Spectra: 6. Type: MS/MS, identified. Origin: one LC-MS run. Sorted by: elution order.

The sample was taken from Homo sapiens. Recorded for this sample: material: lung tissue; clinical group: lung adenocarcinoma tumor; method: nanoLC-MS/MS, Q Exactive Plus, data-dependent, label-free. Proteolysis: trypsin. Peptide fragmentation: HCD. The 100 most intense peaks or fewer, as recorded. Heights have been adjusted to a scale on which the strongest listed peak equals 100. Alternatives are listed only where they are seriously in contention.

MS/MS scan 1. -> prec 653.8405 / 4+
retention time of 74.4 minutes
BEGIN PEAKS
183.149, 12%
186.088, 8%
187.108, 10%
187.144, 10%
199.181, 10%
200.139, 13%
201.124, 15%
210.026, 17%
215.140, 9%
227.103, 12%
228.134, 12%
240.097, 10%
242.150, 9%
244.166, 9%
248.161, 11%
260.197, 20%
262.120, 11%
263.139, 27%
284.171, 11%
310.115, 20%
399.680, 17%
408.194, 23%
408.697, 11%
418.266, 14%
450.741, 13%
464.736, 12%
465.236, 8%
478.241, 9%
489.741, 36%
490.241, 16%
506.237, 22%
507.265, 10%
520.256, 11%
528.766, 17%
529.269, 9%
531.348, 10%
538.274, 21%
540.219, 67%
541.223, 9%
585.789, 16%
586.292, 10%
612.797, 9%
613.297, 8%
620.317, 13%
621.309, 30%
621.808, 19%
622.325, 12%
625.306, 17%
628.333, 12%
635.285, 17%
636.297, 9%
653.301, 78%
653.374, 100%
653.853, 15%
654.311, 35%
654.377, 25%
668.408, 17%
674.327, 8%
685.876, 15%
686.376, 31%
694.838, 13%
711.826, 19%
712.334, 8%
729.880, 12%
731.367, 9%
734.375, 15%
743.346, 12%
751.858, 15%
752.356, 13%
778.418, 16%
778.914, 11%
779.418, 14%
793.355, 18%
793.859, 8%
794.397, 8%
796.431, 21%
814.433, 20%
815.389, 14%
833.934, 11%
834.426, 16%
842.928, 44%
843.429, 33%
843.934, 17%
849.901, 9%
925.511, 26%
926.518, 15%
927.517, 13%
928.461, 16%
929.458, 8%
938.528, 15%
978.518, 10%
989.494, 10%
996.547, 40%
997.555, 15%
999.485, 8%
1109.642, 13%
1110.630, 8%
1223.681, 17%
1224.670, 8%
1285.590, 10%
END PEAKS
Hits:
  KSNAHYNLQNAFNLAEQHLGLTK isolated at M+1 - 90%
Modifications: none; Elemental formula: C115H179N35O35; Calculated monoisotopic mass: 2610.3303 Da; Protein: Spectrin beta chain, non-erythrocytic 1 (SPTBN1, Q01082); Location: 227-249; Taxon: Homo sapiens; Observed mass: 2611.333 Da (M+1 peak)
Peak assignments:
y4-NH3 2+	201.124
y2	248.161
b7-NH3 2+	399.680
b7 2+	408.194
b7 2+ isotope	408.697
y4	418.266
b8 2+	464.736
b8 2+ isotope	465.236
b5-H2O	520.256
b9 2+	528.766
b9 2+ isotope	529.269
y5	531.348
b5	538.274
b10 2+	585.789
b10 2+ isotope	586.292
b11-NH3 2+	612.797
b11-NH3 2+ isotope	613.297
b11 2+	621.309
b11 2+ isotope	621.808
y6	668.408
y12 2+	685.876
y12 2+ isotope	686.376
b12 2+	694.838
b13-NH3 2+	743.346
b13 2+	751.858
b13 2+ isotope	752.356
y14 2+	778.418
y14 2+ isotope	778.914
y14 2+ 2nd isotope	779.418
b7	815.389
y15-NH3 2+	833.934
y8	925.511
y8 isotope	926.518
y8 2nd isotope	927.517
b8	928.461
b8 isotope	929.458
y9	996.547
y9 isotope	997.555
y10	1109.642
y11	1223.681

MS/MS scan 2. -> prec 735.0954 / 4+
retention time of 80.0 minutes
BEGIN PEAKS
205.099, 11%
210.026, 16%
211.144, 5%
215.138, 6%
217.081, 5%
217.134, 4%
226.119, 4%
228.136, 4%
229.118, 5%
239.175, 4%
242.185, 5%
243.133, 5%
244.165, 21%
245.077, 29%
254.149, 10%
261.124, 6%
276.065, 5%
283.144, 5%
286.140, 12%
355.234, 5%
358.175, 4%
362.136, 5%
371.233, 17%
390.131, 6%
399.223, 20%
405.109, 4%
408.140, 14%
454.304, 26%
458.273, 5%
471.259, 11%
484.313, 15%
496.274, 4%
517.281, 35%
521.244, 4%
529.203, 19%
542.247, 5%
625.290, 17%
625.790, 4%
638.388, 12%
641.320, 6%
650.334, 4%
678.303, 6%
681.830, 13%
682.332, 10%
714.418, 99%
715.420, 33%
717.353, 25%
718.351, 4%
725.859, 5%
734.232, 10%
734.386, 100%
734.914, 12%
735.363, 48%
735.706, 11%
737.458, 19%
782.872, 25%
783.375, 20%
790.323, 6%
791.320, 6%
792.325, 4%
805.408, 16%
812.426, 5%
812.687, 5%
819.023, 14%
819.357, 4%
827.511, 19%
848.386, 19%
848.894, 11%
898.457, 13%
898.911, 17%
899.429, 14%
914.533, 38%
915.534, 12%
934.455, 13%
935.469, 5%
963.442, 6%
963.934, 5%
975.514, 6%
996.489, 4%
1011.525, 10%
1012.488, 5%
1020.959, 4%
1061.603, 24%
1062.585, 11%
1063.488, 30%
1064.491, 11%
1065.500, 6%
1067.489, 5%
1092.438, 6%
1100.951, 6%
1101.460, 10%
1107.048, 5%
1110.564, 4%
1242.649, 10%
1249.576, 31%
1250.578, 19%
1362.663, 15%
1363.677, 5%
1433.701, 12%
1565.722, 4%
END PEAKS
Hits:
  LKELPGVC[Carbamidomethyl]N[Deamidated]ETMMALWEEC[Carbamidomethyl]KPC[Carbamidomethyl]LK - 95%
Modifications: carbamidomethylation on C8, deamidation on N9, carbamidomethylation on C19 and carbamidomethylation on C22; Elemental formula: C126H205N31O39S5; Calculated monoisotopic mass: 2936.3615 Da; Protein: Clusterin (CLU, P10909); Location: 95-118; Taxon: Homo sapiens; Observed mass: 2936.352 Da
Peak assignments:
b2	242.185
internal-PGV	254.149
b3	371.233
internal-C[Carbamidomethyl]N[Deamidated]E	405.109
b4	484.313
y4	517.281
y9 2+	625.290
y9 2+ isotope	625.790
b6	638.388
y10 2+	681.830
y10 2+ isotope	682.332
y11 2+	717.353
b7	737.458
y12 2+	782.872
y12 2+ isotope	783.375
y6	805.408
y13 2+	848.386
y13 2+ isotope	848.894
y14 2+	898.911
y7	934.455
y15 2+	963.442
y16 2+	1020.959
y8	1063.488
y8 isotope	1064.491
y8 2nd isotope	1065.500
y17-NH3 2+	1092.438
y17 2+	1100.951
y17 2+ isotope	1101.460
y9	1249.576
y9 isotope	1250.578
y10	1362.663
y10 isotope	1363.677
y11	1433.701

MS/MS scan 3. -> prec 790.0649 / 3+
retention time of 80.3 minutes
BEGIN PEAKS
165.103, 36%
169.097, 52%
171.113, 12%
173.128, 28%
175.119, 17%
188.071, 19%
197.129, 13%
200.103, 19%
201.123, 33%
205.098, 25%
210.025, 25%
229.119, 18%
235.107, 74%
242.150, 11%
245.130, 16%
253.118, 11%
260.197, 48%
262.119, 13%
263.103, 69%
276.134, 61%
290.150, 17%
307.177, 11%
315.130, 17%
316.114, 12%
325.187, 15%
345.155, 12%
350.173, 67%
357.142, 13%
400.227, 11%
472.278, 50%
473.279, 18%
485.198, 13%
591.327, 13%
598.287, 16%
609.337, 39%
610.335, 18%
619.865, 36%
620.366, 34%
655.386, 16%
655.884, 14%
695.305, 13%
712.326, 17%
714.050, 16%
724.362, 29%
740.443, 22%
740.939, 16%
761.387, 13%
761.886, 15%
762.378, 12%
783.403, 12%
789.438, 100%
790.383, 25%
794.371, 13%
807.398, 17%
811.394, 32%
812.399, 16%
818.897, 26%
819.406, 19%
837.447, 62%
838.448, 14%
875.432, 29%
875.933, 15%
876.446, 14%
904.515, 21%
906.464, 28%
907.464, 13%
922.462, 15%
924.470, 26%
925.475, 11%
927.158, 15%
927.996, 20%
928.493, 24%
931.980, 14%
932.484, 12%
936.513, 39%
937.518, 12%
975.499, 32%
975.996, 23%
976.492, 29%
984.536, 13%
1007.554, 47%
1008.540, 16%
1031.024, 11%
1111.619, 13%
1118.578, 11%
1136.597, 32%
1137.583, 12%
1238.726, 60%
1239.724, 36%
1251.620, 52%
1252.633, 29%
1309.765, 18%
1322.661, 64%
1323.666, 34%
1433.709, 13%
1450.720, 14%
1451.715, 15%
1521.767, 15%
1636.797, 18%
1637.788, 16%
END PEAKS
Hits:
  AAFQSLLDAQADEAVLDHPDLK isolated at M+1 - 90%
Modifications: none; Elemental formula: C104H163N27O36; Calculated monoisotopic mass: 2366.1754 Da; Protein: COMM domain-containing protein 3 (COMMD3, Q9UBI1); Location: 31-52; Taxon: Homo sapiens; Observed mass: 2367.173 Da (M+1 peak)
Peak assignments:
y2	260.197
b3	290.150
internal-DAQ	315.130
internal-ADE	316.114
y4	472.278
y4 isotope	473.279
y5-H2O	591.327
y5	609.337
y5 isotope	610.335
y6	724.362
y14 2+	761.387
y14 2+ isotope	761.886
y15 2+	818.897
y7	837.447
y7 isotope	838.448
y16 2+	875.432
y16 2+ isotope	875.933
y17 2+	931.980
y17 2+ isotope	932.484
y8	936.513
y8 isotope	937.518
y18 2+	975.499
y18 2+ isotope	975.996
y18 2+ 2nd isotope	976.492
y9	1007.554
y10-H2O	1118.578
y10	1136.597
y11	1251.620
y11 isotope	1252.633
y12	1322.661
y12 isotope	1323.666
y13	1450.720
y13 isotope	1451.715
y14	1521.767
y15	1636.797
y15 isotope	1637.788

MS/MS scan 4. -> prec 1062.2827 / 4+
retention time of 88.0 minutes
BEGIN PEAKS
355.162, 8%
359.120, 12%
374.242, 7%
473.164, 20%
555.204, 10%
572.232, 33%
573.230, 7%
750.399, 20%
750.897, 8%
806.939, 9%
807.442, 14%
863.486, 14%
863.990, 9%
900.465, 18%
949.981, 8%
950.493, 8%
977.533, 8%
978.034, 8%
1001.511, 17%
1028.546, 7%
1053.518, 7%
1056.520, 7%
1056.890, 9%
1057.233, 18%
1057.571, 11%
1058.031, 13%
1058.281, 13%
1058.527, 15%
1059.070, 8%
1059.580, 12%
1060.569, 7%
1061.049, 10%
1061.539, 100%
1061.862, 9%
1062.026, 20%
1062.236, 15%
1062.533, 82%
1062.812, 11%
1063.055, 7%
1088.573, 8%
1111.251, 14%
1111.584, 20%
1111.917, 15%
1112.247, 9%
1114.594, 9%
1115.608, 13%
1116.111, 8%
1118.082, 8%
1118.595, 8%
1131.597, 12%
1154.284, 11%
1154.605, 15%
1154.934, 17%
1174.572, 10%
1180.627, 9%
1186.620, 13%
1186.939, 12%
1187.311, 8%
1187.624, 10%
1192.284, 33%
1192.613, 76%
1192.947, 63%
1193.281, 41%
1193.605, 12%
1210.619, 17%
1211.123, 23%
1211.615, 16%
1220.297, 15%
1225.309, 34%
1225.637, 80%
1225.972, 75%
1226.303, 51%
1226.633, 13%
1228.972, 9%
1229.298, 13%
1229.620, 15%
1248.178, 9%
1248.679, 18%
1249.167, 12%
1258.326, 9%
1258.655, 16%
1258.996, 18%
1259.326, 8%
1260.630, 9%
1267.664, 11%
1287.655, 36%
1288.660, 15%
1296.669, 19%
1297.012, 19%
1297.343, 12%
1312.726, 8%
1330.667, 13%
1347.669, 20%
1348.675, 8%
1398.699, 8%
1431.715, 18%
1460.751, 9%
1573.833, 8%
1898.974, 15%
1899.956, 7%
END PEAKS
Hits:
  DNENVVNEYSSELEKHQLYIDETVNSNIPTNLRVLR isolated at M+1 - 90%
Modifications: none; Elemental formula: C182H290N52O65; Calculated monoisotopic mass: 4244.0986 Da; Protein: Fibrinogen beta chain (FGB, P02675); Location: 164-199; Taxon: Homo sapiens; Observed mass: 4245.102 Da (M+1 peak)
Peak assignments:
b3	359.120
b4	473.164
b5-NH3	555.204
b5	572.232
b5 isotope	573.230
y15 2+	863.486
y15 2+ isotope	863.990
y17 2+	977.533
y17 2+ isotope	978.034
y27 3+	1056.890
y27 3+ isotope	1057.233
y27 3+ 2nd isotope	1057.571
y18 2+	1059.070
y18 2+ isotope	1059.580
y28 3+	1111.251
y28 3+ isotope	1111.584
y28 3+ 2nd isotope	1111.917
y28 3+ 3rd isotope	1112.247
y19 2+	1115.608
y19 2+ isotope	1116.111
y29 3+	1154.284
y30 3+	1192.284
y30 3+ isotope	1192.613
y30 3+ 2nd isotope	1192.947
y30 3+ 3rd isotope	1193.281
y31 3+	1225.309
y31 3+ isotope	1225.637
y31 3+ 2nd isotope	1225.972
y31 3+ 3rd isotope	1226.303
y21 2+	1248.178
y21 2+ isotope	1248.679
y32 3+	1258.326
y32 3+ isotope	1258.655
y32 3+ 2nd isotope	1258.996
y32 3+ 3rd isotope	1259.326

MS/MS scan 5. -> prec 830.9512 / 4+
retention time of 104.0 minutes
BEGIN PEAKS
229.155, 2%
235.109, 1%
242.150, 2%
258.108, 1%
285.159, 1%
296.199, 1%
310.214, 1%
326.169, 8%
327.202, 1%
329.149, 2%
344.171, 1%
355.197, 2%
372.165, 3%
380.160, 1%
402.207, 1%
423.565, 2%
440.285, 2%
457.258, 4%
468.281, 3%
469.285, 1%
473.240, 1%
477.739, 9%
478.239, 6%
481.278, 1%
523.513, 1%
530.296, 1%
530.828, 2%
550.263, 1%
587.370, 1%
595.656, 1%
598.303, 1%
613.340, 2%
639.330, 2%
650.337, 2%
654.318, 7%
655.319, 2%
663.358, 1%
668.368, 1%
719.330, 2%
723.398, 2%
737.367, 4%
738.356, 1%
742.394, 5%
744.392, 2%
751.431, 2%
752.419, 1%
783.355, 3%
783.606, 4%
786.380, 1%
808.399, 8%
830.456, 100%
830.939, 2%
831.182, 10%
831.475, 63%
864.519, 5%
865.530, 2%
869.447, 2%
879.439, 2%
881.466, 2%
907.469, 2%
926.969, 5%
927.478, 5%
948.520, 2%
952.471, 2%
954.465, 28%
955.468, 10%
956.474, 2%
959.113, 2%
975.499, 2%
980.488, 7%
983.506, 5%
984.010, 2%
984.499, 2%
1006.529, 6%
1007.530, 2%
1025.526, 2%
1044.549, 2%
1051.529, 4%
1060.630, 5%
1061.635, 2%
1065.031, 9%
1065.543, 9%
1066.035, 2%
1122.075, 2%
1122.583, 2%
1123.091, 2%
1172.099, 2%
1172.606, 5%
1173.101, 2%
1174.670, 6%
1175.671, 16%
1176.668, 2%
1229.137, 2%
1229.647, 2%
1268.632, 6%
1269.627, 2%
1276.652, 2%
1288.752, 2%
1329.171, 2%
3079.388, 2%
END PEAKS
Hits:
  LPSGLPVSLLTLYLDNNKISNIPDEYFKR isolated at M+1 - 90%
Modifications: none; Elemental formula: C153H243N37O45; Calculated monoisotopic mass: 3318.7864 Da; Protein: Lumican (LUM, P51884); Location: 199-227; Taxon: Homo sapiens; Observed mass: 3319.776 Da (M+1 peak)
Peak assignments:
internal-LPV	310.214
internal-IPD	326.169
a4	327.202
b4	355.197
a5	440.285
b5	468.281
b5 isotope	469.285
y7 2+	477.739
y7 2+ isotope	478.239
y4	613.340
y5	742.394
b8	751.431
b9	864.519
b9 isotope	865.530
y14 2+	869.447
y15 2+	926.969
y15 2+ isotope	927.478
y7	954.465
y7 isotope	955.468
y7 2nd isotope	956.474
y16 2+	983.506
y16 2+ isotope	984.010
b11-H2O	1060.630
b11-H2O isotope	1061.635
y17 2+	1065.031
y19 2+	1172.099
y19 2+ isotope	1172.606
y19 2+ 2nd isotope	1173.101
b22-H2O 2+	1174.670
y10	1268.632
y10 isotope	1269.627
y21-NH3 2+	1276.652

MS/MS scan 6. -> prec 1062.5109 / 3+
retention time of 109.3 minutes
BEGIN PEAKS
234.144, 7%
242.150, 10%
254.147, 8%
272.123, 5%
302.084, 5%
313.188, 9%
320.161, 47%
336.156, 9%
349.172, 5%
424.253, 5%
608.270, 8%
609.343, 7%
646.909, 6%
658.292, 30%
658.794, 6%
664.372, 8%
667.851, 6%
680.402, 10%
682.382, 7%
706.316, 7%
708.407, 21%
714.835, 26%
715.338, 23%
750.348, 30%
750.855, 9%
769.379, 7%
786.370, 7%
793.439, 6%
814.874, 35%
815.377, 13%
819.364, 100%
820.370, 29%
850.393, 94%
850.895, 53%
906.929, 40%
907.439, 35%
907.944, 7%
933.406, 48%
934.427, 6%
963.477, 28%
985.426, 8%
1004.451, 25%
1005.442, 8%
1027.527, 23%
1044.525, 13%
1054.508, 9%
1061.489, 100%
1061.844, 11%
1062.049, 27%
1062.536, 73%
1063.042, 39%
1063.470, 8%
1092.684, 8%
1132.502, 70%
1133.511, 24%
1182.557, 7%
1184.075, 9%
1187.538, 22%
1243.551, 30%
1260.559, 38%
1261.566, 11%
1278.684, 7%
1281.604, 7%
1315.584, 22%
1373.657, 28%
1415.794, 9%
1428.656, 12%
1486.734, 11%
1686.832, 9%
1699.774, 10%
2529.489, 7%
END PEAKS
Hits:
  KHSADVMSEMAQIAEALLQAGANPNMQDSK - 90%
Modifications: none; Elemental formula: C131H217N39O47S3; Calculated monoisotopic mass: 3184.4951 Da; Protein: Rabankyrin-5 (ANKFY1, Q9P2R3); Location: 337-366; Taxon: Homo sapiens; Observed mass: 3184.511 Da
Peak assignments:
y2	234.144
internal-QI	242.150
internal-AEA	272.123
internal-AQI	313.188
y3	349.172
y5	608.270
b12 2+	658.292
b12 2+ isotope	658.794
b13-NH3 2+	706.316
b13 2+	714.835
b13 2+ isotope	715.338
b14 2+	750.348
b14 2+ isotope	750.855
b7	769.379
b15 2+	814.874
b15 2+ isotope	815.377
y7	819.364
y7 isotope	820.370
b16 2+	850.393
b16 2+ isotope	850.895
b17 2+	906.929
b17 2+ isotope	907.439
b17 2+ 2nd isotope	907.944
y8	933.406
b18 2+	963.477
b9	985.426
y9	1004.451
b20-NH3 2+	1054.508
y11	1132.502
y11 isotope	1133.511
b23 2+	1184.075
b11	1187.538
y12-NH3	1243.551
y12	1260.559
y12 isotope	1261.566
b12	1315.584
y13	1373.657
b13	1428.656
y14	1486.734
y16	1686.832
b16	1699.774